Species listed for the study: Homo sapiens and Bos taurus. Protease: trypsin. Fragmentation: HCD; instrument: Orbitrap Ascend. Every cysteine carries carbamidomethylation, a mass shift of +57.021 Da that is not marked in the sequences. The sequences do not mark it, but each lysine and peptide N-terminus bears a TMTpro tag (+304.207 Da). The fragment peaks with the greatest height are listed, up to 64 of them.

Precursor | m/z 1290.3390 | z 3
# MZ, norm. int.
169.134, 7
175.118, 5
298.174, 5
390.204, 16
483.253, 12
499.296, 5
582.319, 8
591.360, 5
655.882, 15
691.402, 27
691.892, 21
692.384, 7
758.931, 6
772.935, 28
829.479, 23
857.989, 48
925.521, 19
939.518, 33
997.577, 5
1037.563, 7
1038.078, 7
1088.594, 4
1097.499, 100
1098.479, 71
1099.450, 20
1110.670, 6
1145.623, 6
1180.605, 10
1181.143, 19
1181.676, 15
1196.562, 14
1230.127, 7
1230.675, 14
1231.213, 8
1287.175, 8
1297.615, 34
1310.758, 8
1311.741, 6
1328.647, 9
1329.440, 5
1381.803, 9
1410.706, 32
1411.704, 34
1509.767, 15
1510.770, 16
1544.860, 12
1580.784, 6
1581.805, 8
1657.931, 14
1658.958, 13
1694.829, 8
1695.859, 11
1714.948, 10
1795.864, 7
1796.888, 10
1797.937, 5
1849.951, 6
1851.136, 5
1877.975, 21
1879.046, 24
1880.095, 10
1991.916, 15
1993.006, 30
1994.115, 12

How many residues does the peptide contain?
The peptide is 29 residues long.

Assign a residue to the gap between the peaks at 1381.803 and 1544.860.
Measured gap 163.057 versus residue mass 163.063: a match to tyrosine (Y).

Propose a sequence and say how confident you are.
MKEIAEAYLGYPVTNAVITVPAYFNDSQR
Reliability: 99%

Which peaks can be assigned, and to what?
175.118 (y1) | 298.174 (PVT internal) | 390.204 (y3) | 483.253 (PVTNA internal) | 499.296 (b3^2) | 582.319 (PVTNAV internal) | 591.360 (b5^2) | 655.882 (b6^2) | 691.402 (b7^2) | 772.935 (b8^2) | 829.479 (b9^2) | 857.989 (b10^2) | 939.518 (b11^2) | 997.577 (b3) | 1037.563 (b13^2) | 1097.499 (y9) | 1110.670 (b4) | 1196.562 (y10) | 1297.615 (y11) | 1310.758 (b6) | 1381.803 (b7) | 1410.706 (y12) | 1411.704 (y12 13C) | 1509.767 (y13) | 1510.770 (y13 13C) | 1544.860 (b8) | 1580.784 (y14) | 1657.931 (b9) | 1694.829 (y15) | 1714.948 (b10) | 1795.864 (y16) | 1877.975 (y17-NH3)

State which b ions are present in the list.
b3, b4, b5, b6, b7, b8, b9, b10, b11 and b13.

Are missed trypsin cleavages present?
Yes: after K2 (1 in all).

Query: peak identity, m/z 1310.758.
The peak at m/z 1310.758 comes from b6, that is, the first 6 residues (MKEIAE), charge 1+.

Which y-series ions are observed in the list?
y1, y3, y9, y10, y11, y12, y13, y14, y15 and y16.